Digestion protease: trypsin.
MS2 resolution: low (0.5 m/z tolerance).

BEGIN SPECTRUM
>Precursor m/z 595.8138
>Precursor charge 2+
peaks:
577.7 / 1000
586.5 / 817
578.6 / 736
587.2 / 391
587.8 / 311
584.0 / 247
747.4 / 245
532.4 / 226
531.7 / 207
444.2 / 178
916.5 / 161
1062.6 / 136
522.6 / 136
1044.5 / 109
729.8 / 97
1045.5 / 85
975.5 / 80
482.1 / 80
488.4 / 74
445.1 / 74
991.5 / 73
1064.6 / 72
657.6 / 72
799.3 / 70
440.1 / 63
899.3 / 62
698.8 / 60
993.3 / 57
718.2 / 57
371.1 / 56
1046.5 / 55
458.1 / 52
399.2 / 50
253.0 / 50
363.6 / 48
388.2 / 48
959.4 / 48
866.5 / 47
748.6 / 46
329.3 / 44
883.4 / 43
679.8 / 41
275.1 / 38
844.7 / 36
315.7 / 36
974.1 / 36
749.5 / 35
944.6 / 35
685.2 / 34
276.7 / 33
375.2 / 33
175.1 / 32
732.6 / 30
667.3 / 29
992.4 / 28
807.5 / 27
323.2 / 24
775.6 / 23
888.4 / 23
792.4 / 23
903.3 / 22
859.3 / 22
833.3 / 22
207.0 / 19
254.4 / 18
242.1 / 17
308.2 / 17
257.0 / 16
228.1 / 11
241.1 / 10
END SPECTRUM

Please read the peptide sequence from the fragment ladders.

The precursor appears at m/z 595.8138 with charge 2+; its neutral mass is 1189.613 Da.

y ladder, read from the C-terminal end, beginning with water plus a proton (19.018):
y2 275.1: +256.1 = possibly K/Q + K/Q
y? 747.4: +472.3 = a gap, not read here
y? 991.5: +244.1 = perhaps D + E, or F + P, or L/I + M, or M(+15.99) + P (order unknown)
y? 1062.6: +71.1 = A
Last y ion to MH+: 128.0 = K/Q

With a proton (1.007) as the starting point, the b ladder from the N-terminus reads:
b? 329.3: +328.3 = a gap, not read here
b? 444.2: +114.9 = D
b? 916.5: +472.3 = a gap, not read here
b? 1044.5: +128.0 = K/Q
Step from the last b ion to MH+ less water: 128.1 = K/Q

b 329.3 plus y 991.5 differs from the neutral mass plus two protons by 129.2 = E

What the steps support is (K/Q)AED<472.3>(K/Q)(K/Q); they leave the rest open.

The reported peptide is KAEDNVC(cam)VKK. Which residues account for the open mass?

Gap 472.3 -> NVC(cam)V (472.210)
Peptide mass: 1189.613 Da (calculated).

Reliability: confident
Assignments:
precursor-H2O^2 586.5
y6 747.4
y9^2 531.7
b4 444.2
b8 916.5
y9 1062.6
b9^2 or y9-H2O^2 522.6
b9 1044.5
b4+i 445.1
y8 991.5
b7-H2O 799.3
b8-NH3 899.3
b3 329.3
y2 275.1
y8+i 992.4
a8 888.4